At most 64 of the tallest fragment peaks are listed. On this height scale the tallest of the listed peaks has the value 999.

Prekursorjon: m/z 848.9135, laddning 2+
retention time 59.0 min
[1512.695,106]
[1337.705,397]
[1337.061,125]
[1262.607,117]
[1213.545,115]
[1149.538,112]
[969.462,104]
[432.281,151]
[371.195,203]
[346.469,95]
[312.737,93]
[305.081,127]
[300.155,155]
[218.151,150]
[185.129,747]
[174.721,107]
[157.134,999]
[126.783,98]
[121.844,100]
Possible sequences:
1) AIADLEDFM(ox)NETLAK: 0.90
Modifications: oxidation on M9 | Calculated monoisotopic mass: 1695.8026 Da | Error: +5.8 ppm | Share of listed intensity explained: 64% | Protein match: Eukaryotic translation initiation factor 3 subunit C (NIP1, A0A8S8ZJD4) | Location: 152-166 | Precursor neutral mass: 1695.812 Da
Peak identities: a2 = 157.134, b2 = 185.129, y2 = 218.151, internal IAD = 300.155, b4 = 371.195, y4 = 432.281, y10 = 1213.545, y13 = 1512.695

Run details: The biological material was derived from Sordaria macrospora. Conditions of this sample: genotype: wild type; medium: SWG medium. Digestion enzyme: trypsin. The fragmentation method was HCD, and the measurements were made on Q Exactive HF.